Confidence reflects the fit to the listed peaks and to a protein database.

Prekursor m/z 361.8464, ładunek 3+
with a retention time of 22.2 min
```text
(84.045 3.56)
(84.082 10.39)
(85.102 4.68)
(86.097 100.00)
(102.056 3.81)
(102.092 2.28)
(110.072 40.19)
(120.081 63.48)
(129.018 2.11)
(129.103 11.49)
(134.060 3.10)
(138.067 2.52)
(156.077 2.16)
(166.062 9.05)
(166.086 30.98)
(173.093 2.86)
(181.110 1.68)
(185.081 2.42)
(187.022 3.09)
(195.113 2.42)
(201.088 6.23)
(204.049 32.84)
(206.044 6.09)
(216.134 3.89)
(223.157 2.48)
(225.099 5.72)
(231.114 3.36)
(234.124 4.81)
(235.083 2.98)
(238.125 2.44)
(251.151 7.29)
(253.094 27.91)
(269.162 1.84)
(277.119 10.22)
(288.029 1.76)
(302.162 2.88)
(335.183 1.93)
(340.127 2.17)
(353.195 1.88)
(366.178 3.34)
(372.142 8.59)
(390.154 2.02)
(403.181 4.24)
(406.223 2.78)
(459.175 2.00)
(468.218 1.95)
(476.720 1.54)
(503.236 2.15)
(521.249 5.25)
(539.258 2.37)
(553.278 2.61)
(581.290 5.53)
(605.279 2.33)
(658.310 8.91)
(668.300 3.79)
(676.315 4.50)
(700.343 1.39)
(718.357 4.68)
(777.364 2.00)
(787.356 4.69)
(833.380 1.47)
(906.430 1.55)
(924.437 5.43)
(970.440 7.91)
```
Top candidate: IHDHSKAEF
Conf.: 99%
Calculated mass: 1082.5145 Da
Intensity explained: 68%
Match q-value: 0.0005
Species: Homo sapiens
Observed mass: 1082.517 Da
Peaks accounted for: L/I immonium at 86.097 | F immonium at 120.081 | H immonium at 110.072 | y1+ at 166.086 | int(HD) at 253.094 | K-NH3 immonium at 84.082 | y2-H2O+ at 277.119 | y8+ at 970.440 | b2+ at 251.151 | int(AE) at 201.088 | int(HS) at 225.099 | y5+ at 581.290 | b6+ at 718.357 | int(SK) at 216.134 | E immonium at 102.056 | E-H2O immonium at 84.045 | b3+ at 366.178 | int(AE-CO) at 173.093 | a2+ at 223.157 | int(DHS) at 340.127 | b4+ at 503.236 | int(HDH) at 390.154 | int(DHSK) at 468.218 | int(HSK-H2O) at 335.183 | int(HSK) at 353.195 | y8-H2O++ at 476.720 | y7+ at 833.380

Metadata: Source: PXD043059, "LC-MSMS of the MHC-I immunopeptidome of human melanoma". organism=Homo sapiens. Recorded for this sample: extract: MHC class I immunoprecipitated peptides. Take into account that no protease digestion was applied to these peptides. Measurements were performed with orbitrap as the instrument.